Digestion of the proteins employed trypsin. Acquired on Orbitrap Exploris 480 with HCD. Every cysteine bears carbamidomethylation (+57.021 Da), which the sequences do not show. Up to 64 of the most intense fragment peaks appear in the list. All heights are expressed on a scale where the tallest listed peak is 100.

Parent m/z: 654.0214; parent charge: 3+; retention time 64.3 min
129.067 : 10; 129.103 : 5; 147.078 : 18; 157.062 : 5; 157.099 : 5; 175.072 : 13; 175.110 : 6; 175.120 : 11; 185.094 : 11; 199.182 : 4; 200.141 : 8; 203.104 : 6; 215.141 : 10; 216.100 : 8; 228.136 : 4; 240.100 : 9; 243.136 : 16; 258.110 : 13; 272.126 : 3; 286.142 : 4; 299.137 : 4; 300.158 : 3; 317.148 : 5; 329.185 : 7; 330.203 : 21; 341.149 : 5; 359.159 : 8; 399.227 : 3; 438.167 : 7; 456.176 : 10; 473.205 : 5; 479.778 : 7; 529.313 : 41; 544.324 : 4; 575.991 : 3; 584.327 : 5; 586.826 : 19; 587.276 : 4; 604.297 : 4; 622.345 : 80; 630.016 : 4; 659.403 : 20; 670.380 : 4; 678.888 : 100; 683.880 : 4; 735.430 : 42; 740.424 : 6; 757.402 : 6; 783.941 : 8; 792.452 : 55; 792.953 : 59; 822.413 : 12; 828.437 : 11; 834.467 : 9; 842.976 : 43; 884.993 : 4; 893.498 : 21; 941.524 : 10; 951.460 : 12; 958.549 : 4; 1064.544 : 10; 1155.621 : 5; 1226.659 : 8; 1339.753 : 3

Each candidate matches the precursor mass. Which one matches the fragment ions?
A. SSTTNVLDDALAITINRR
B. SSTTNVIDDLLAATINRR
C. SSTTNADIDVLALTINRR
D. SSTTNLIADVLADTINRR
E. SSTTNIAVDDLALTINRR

D
For the b and y ions, the match counts are 8 for A, 8 for B, 8 for C, 15 for D and 10 for E.

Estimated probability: 0.99
Ions assigned: 678.888 y12++, 622.345 y11++, 792.953 y14++ iso1, 792.452 y14++, 842.976 y15++, 735.430 y13++, 529.313 y9++, 330.203 y5++, 893.498 y16++, 659.403 y5+, 586.826 y10++, 147.078 a2+, 258.110 b3-H2O+, 175.072 b2+, 175.120 y1+, 828.437 y7-NH3+, 185.094 internal TT-H2O, 215.141 internal TI, 941.524 y8-NH3+, 834.467 y15-NH3++, 359.159 b4-H2O+, 216.100 internal TN, 783.941 y14-NH3++, 1226.659 y11-NH3+, 200.141 internal NL-CO, 329.185 internal TNL, 479.778 y8++, 175.110 internal TT-CO, 757.402 y6-NH3+, 203.104 internal TT, 157.062 b2-H2O+, 317.148 internal TTN, 473.205 b5-H2O+, 1155.621 y10-NH3+, 228.136 internal NL, 587.276 b6-NH3+, 670.380 y12-NH3++, 286.142 internal ADV, 884.993 y16-NH3++, 604.297 b6+, 299.137 internal TTN-H2O, 958.549 y8+, 300.158 internal IAD, 399.227 internal IADV, 1339.753 y12-NH3+